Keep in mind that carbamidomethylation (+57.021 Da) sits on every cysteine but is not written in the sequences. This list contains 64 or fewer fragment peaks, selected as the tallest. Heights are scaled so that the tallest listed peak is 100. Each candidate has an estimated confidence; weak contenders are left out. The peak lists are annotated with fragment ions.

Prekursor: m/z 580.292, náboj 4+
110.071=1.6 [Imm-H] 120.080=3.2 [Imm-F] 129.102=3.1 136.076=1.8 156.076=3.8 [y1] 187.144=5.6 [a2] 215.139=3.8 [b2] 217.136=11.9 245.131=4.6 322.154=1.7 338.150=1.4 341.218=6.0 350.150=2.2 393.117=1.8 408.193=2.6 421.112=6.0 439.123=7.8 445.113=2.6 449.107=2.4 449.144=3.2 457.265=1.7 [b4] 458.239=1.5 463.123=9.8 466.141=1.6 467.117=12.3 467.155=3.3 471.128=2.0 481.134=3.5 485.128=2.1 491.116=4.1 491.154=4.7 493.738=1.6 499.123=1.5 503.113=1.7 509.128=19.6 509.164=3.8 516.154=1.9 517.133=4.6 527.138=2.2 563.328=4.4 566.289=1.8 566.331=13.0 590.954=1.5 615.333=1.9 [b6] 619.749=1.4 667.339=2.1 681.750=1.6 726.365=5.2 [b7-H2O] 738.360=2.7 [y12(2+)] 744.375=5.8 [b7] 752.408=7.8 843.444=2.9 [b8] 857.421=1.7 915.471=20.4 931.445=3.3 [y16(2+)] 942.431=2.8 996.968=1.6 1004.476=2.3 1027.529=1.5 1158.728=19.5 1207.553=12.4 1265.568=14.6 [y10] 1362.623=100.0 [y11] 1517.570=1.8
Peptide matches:
1) TILETGEVIPPMKEFPDQHH, 90%
Modifications: none; Formula: C104H160N26O32S; Calculated monoisotopic mass: 2317.1413 Da; Share of listed intensity explained: 40%; Backbone bonds with an ion: 8 of 19; Protein match: NADH dehydrogenase [ubiquinone] 1 beta subcomplex subunit 6 (NDUFB6, O95139); Position in protein: 109-128; Neutral mass: 2317.139 Da

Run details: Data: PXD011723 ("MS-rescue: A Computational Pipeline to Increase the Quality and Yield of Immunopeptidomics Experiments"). The sample was taken from Homo sapiens. Measurement was carried out with no protease digestion. Mass spectrometer: Orbitrap Fusion Lumos.